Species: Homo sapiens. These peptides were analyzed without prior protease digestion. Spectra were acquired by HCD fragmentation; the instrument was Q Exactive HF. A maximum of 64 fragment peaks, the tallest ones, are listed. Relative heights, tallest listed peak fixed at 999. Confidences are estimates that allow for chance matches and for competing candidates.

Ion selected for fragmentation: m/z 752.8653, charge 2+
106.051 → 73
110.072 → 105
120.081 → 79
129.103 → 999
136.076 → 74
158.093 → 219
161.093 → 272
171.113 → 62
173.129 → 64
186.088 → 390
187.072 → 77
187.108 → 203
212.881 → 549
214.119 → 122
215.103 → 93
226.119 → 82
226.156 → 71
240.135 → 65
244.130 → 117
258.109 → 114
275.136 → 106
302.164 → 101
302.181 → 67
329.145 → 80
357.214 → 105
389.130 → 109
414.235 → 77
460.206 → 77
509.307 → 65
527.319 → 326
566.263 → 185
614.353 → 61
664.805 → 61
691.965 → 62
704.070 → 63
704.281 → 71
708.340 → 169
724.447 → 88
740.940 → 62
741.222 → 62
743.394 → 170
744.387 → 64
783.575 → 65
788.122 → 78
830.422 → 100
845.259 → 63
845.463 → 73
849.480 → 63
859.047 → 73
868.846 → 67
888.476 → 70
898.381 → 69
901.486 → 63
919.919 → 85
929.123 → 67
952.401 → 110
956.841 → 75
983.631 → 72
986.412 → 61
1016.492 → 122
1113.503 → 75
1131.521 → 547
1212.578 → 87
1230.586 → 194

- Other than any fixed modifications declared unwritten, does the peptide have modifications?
  No, nothing to report.

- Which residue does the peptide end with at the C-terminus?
  Alanine, A.

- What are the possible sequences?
  * KDLGLSESGEDVNAA (0.99)

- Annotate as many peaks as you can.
  b11 (1131.521) | b5 (527.319) | y2 (161.093) | b12 (1230.586) | b11^2+ (566.263) | b7 (743.394) | b14^2+ (708.340) | b10 (1016.492) | b2 (244.130) | y3-NH3 (258.109) | internal SGED (389.130) | y3 (275.136) | b3 (357.214) | b8 (830.422) | b12-H2O (1212.578) | b2-H2O (226.119) | internal DVN (329.145) | b4 (414.235) | b11-H2O (1113.503) | b5-H2O (509.307) | b6 (614.353)

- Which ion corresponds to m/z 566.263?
  The peak at m/z 566.263 is b11^2+: the first 11 residues (KDLGLSESGED), charge 2+.